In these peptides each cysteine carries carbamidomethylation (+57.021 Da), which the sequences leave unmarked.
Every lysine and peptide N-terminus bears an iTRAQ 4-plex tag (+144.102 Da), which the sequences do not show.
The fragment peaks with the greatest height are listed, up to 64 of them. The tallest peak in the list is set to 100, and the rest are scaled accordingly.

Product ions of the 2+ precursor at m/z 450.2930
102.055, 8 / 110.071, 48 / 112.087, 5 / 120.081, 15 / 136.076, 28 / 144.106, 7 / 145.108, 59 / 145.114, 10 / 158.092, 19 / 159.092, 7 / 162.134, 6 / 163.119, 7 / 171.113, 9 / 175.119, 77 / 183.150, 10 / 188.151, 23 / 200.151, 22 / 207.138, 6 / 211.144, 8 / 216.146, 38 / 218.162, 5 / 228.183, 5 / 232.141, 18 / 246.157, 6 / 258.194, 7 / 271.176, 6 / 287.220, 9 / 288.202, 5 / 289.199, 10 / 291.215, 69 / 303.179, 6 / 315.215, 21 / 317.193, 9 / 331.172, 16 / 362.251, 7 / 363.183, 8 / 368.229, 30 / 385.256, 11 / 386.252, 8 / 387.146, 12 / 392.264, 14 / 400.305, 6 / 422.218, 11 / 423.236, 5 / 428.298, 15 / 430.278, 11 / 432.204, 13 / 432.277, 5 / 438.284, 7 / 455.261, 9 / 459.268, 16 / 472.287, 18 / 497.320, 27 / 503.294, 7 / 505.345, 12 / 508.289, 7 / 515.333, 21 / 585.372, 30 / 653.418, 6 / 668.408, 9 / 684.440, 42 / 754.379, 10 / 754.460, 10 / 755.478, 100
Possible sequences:
- AVLSPIR (confident, 99%)
PTMs: only the fixed ones
Explained intensity: 43%
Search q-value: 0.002
Neutral mass: 898.571 Da
Order taken from the database: none
Ions assigned: immonium R-NH3 112.09; intact tag 145.11; y1-NH3 158.09; y1 175.12; a1 188.15; b1 216.15; y2-NH3 271.18; a2 287.22; y2 288.20; b2 315.22; y3-NH3 368.23; y3 385.26; a3 400.31; b3 428.30; y4-NH3 455.26; y4 472.29; b4-H2O 497.32; b4 515.33; y5 585.37; y6 684.44

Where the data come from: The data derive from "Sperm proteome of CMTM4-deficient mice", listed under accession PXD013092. The sample material stems from Mus musculus. Conditions of this sample: material: sperm; itraq mix: Cmtm4 knockout and wild type. The proteins underwent trypsin digestion. Data acquired on Q Exactive.